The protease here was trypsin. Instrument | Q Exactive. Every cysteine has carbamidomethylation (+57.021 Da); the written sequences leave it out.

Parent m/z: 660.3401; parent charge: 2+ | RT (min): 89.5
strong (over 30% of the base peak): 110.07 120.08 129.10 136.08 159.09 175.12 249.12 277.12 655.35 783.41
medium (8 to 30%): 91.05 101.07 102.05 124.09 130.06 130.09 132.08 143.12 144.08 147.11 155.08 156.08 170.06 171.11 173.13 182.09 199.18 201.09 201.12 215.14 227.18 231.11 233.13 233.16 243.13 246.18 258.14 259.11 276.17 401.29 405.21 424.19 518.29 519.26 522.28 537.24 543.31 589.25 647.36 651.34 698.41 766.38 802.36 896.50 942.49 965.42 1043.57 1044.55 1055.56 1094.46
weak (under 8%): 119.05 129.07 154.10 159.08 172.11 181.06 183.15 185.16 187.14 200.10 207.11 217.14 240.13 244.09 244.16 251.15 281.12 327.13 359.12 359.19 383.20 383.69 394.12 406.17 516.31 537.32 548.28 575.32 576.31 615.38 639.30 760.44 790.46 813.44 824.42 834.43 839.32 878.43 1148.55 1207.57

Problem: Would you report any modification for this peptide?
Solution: No modifications to list.

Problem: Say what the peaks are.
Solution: 120.08 [immonium F], 655.35 [y5], 110.07 [immonium H], 783.41 [y6], 175.12 [y1], 249.12 [a2], 277.12 [b2], 896.50 [y7], 519.26 [b4-H2O], 276.17 [y2], 1043.57 [y8], 518.29 [y4], 766.38 [y6-NH3], 101.07 [immonium Q], 651.34 [parent-H2O 2+], 102.05 [a1], 259.11 [b2-H2O], 405.21 [y3], 424.19 [b3], 522.28 [y8 2+], 406.17 [b3-H2O], 383.69 [y6-NH3 2+], 383.20 [y6-H2O 2+]

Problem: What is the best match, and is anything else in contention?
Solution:
1. EFFLQHLETR - 0.99

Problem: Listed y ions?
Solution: y1, y2, y3, y4, y5, y6, y7 and y8.

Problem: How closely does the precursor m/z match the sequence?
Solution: That is an error of -1.0 ppm, since the calculated m/z is 660.3408.

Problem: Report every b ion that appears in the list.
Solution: b2 and b3.